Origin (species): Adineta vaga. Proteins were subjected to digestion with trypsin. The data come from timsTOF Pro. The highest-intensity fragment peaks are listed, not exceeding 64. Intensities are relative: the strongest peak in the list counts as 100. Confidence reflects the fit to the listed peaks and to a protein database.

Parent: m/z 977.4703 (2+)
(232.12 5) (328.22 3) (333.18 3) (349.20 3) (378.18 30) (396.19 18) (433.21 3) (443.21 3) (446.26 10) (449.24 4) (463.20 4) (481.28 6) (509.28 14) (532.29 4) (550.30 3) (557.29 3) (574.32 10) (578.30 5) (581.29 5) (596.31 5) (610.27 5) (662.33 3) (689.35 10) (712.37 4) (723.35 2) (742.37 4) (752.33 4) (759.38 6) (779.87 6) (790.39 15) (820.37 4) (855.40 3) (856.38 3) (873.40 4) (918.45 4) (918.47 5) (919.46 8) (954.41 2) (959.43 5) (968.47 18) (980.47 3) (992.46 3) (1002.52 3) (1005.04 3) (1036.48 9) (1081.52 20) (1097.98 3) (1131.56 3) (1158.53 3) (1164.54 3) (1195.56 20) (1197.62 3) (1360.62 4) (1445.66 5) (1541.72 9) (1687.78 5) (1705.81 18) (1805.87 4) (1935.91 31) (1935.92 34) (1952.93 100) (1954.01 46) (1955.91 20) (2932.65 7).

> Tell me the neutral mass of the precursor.
The value is 1952.926 Da, the product of (m/z − 1.00728) and 2.

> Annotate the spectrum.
[(333.18, "y3 +EGK"), (446.26, "y4 +I"), (574.32, "y5 +Q"), (689.35, "y6 +D"), (790.39, "y7 +T"), (918.45, "y8 +Q"), (1081.52, "y9 +Y"), (1195.56, "y10 +N"), (1445.66, "y12 +SY"), (779.87, "y13(2+) +L"), (1705.81, "y14 +F"), (396.19, "b3 +FTF"), (509.28, "b4 +L"), (596.31, "b5 +S"), (759.38, "b6 +Y"), (1036.48, "b8 +NY"), (1164.54, "b9 +Q"), (557.29, "y5-17"), (1541.72, "y13-17"), (1687.78, "y14-18"), (378.18, "b3-18"), (578.30, "b5-18"), (855.40, "b7-18"), (856.38, "b7-17"), (481.28, "a4"), (968.47, "precursor-18(2+)")]

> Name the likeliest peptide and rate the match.
FTFLSYNYQTDQIEGK - 0.99